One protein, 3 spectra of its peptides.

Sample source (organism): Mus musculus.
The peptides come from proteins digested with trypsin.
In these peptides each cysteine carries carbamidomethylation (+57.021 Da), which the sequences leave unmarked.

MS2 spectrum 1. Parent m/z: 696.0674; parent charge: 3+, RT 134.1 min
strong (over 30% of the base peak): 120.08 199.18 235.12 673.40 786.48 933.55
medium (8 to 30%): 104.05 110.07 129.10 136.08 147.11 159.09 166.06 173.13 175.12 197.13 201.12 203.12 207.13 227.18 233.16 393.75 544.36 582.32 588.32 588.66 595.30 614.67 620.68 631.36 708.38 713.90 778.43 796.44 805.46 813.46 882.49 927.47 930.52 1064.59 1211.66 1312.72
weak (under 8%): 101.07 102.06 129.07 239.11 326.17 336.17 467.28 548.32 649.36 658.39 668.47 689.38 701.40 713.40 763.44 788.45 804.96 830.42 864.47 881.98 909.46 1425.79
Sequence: LIPHTVLTFMFLEQLRK (near certain, 99%)
Peak annotations: immonium Q 101.07, immonium E 102.06, immonium M 104.05, immonium H 110.07, immonium F 120.08, y1-H2O 129.10, y1 147.11, internal TV-CO 173.13, a2 199.18, internal TV 201.12, internal PH-CO 207.13, b2 227.18, internal PH 235.12, internal HT 239.11, internal PHT 336.17, y6²⁺ 393.75, y7²⁺ 467.28, y4 544.36, internal PHTVL 548.32, y15³⁺ 620.68, internal PHTVLT 649.36, y5 673.40, y11²⁺ 713.40, y11²⁺ isotope 713.90, y6 786.48, y13²⁺ 813.46, y15²⁺ 930.52, y7 933.55, y8 1064.59, y9 1211.66, y10 1312.72, y11 1425.79

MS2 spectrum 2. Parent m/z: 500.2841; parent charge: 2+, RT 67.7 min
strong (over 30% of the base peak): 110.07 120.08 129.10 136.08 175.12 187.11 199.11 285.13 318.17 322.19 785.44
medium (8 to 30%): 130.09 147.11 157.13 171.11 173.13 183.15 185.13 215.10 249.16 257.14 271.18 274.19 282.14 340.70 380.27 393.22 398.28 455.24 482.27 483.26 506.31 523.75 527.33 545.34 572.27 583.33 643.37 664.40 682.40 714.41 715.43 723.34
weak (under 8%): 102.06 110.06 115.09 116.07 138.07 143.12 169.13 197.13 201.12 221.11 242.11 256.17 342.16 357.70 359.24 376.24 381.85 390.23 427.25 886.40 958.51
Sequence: HFGIKVPTT (near certain, 99%)
Peak annotations: y1-H2O 102.06, immonium H 110.07, immonium F 120.08, y2 221.11, a2 257.14, b2 285.13, y3 318.17, b3 342.16, b7²⁺ 390.23, internal GIKV 398.28, a4 427.25, b4 455.24, b5 583.33, b6-H2O 664.40, b6 682.40, y7 715.43

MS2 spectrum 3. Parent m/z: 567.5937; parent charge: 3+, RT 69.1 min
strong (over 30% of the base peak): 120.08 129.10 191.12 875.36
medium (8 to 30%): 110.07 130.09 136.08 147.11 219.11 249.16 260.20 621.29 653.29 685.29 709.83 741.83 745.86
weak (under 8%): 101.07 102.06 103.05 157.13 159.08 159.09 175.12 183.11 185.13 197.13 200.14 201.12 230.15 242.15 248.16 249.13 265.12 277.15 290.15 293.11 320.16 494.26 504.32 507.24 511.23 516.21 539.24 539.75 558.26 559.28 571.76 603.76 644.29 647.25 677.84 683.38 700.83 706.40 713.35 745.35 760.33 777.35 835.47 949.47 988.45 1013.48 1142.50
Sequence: FAIYETM(+15.99)RDYM(+15.99)TK (near certain, 99%)
Peak annotations: immonium E 102.06, immonium F 120.08, y1-H2O 129.10, y1-NH3 130.09, immonium Y 136.08, y1 147.11, internal AI-CO 157.13, internal AI 185.13, a2 191.12, b2 219.11, y2-H2O 230.15, y2 248.16, internal IY-CO 249.16, internal YE-CO 265.12, internal IY 277.15, internal YE 293.11, y4-CH4SO 494.26, y8²⁺ 539.24, y4 558.26, y9-CH4SO²⁺ 571.76, y9²⁺ 603.76, y10-CH4SO²⁺ 653.29, y10²⁺ 685.29, y11-CH4SO²⁺ 709.83, y11²⁺ 741.83, y12-CH4SO²⁺ 745.35, y12-CH4SO²⁺ isotope 745.86, y12²⁺ 777.35

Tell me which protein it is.
Mitochondrial dicarboxylate carrier (Slc25a10, Q9QZD8).

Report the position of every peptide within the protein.
FAIYETMRDYMTK (78-90), LIPHTVLTFMFLEQLRK (262-278), HFGIKVPTT (279-287).

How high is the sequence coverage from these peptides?
Coverage = 39/287 residues = 14%.